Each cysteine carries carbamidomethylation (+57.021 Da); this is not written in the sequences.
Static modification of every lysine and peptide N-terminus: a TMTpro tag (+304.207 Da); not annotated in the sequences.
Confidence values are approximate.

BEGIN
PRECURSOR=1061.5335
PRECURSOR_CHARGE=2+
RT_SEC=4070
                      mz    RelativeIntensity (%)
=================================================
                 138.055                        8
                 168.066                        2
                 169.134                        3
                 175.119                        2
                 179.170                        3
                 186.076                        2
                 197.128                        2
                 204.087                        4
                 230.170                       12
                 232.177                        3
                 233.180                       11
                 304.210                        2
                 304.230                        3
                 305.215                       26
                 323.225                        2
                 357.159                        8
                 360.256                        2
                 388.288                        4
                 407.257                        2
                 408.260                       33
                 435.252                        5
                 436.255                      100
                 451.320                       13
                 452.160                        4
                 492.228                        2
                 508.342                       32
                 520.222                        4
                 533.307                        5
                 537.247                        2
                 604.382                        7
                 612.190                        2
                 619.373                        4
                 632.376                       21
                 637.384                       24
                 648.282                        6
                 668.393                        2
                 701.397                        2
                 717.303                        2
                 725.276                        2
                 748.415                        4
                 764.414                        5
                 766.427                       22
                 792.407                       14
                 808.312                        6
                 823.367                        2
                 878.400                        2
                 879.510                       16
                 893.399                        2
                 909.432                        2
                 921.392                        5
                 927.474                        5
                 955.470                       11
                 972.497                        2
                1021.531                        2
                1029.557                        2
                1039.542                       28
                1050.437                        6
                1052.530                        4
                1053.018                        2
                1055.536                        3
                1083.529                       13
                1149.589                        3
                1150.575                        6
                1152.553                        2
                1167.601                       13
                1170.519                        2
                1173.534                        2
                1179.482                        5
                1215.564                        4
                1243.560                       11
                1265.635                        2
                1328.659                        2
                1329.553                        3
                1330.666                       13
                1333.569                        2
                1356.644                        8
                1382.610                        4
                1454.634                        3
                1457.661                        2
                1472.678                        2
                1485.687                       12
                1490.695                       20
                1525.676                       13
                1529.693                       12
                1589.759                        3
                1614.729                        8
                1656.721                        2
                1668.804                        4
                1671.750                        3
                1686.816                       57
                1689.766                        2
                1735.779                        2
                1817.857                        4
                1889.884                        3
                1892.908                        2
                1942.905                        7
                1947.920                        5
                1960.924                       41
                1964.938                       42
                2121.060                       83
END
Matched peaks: 169.13 -> PV-CO internal | 197.13 -> PV internal | 305.22 -> tag ion | 357.16 -> PVC internal | 408.26 -> a1 | 436.26 -> b1 | 451.32 -> y1 | 452.16 -> CYQ internal | 508.34 -> y2 | 520.22 -> PVCY internal | 533.31 -> b2 | 604.38 -> a3 | 612.19 -> CYQC internal | 619.37 -> y3-H2O | 632.38 -> b3 | 637.38 -> y3 | 648.28 -> PVCYQ internal | 748.42 -> y4-H2O | 764.41 -> a4 | 766.43 -> y4 | 792.41 -> b4 | 808.31 -> PVCYQC internal | 879.51 -> y5 | 927.47 -> a5 | 955.47 -> b5 | 1021.53 -> y6-H2O | 1039.54 -> y6 | 1052.53 -> p-H2O(2+) | 1053.02 -> p-NH3(2+) | 1055.54 -> a6 | 1083.53 -> b6 | 1149.59 -> y7-H2O | 1150.58 -> y7-NH3 | 1167.60 -> y7 | 1215.56 -> a7 | 1243.56 -> b7 | 1330.67 -> y8 | 1356.64 -> b8 | 1472.68 -> y9-H2O | 1485.69 -> b9 | 1490.70 -> y9 | 1589.76 -> y10 | 1614.73 -> b10 | 1668.80 -> y11-H2O | 1671.75 -> b11 | 1686.82 -> y11
Peptide matches:
* MPVCYQCLEEGK (99%)
PTMs: only the fixed ones
Chemical formula: C79[13C]14H150N18[15N]4O27S3
Monoisotopic mass: 2121.0554 Da
Intensity explained: 63%
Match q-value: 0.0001
Neutral mass: 2121.052 Da
Order not shown by the fragments: none

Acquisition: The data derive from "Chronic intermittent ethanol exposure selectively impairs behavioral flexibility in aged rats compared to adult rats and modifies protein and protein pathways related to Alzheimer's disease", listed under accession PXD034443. The sample material stems from Rattus norvegicus. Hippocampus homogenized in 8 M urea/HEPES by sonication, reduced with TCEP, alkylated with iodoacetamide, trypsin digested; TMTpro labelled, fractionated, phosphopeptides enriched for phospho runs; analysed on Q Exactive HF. Sample conditions: material: hippocampus; time: aged (70 weeks old at start); tmt mix: ethanol gavage and water gavage rats; fraction: 3. The protease used was trypsin. Which instrument? Q Exactive HF.